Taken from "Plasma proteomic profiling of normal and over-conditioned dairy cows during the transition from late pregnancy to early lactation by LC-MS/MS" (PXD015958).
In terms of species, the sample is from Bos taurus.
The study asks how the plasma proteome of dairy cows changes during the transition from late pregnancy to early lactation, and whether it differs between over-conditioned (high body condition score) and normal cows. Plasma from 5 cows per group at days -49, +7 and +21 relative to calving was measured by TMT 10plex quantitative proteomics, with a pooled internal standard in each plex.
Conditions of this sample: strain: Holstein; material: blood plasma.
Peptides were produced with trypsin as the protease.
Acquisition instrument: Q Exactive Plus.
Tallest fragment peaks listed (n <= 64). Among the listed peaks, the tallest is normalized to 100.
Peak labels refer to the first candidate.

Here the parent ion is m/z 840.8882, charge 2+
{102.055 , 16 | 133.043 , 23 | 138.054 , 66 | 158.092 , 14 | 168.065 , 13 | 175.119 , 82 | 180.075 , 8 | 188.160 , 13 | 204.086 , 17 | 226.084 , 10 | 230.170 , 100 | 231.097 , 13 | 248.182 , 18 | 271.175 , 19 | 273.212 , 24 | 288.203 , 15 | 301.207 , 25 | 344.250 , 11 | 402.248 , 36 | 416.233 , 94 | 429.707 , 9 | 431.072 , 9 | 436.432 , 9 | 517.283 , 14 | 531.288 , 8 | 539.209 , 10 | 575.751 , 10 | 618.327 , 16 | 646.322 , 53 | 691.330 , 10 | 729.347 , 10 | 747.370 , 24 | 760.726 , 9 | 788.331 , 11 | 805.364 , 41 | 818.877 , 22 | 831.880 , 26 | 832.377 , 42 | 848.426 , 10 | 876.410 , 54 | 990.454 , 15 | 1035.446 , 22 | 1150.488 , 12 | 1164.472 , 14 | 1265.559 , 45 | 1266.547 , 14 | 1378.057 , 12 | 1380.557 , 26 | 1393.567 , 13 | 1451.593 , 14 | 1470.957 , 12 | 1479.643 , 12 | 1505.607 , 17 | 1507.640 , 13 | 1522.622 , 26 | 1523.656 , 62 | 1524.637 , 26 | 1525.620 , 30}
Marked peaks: 175.119 = y1 +R | 288.203 = y2 +I | 402.248 = y3 +N | 531.288 = y4 +E | 691.330 = y5 +C[+57.0215] | 805.364 = y6 +N | 1035.446 = y8 +TE | 1164.472 = y9 +E | 1265.559 = y10 +T | 1380.557 = y11 +D | 301.207 = b1 +[+229.1629]-A | 416.233 = b2 +D | 517.283 = b3 +T | 646.322 = b4 +E | 747.370 = b5 +T | 876.410 = b6 +E | 990.454 = b7 +N | 1150.488 = b8 +C[+57.0215] | 1393.567 = b10 +EN | 158.092 = y1-NH3 | 271.175 = y2-NH3 | 788.331 = y6-NH3 | 729.347 = b5-H2O | 273.212 = a1 | 618.327 = a4 | 831.880 = precursor-H2O²⁺ | 832.377 = precursor-NH3²⁺ | 231.097 = internal TE | 102.055 = E immonium | 133.043 = C(cam) immonium | 230.170 = intact tag
Ranked matches:
* [+229.1629]-ADTETENC[+57.0215]ENIR, 0.99
PTMs: a TMT 6/10/11-plex tag on the N-terminus and carbamidomethylation on C8
Monoisotopic mass: 1679.7624 Da
Explained intensity: 66%
Backbone bonds with an ion: 11 of 11
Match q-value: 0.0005
Species: Bos taurus
Observed mass: 1679.762 Da
Residues the ladder does not order: none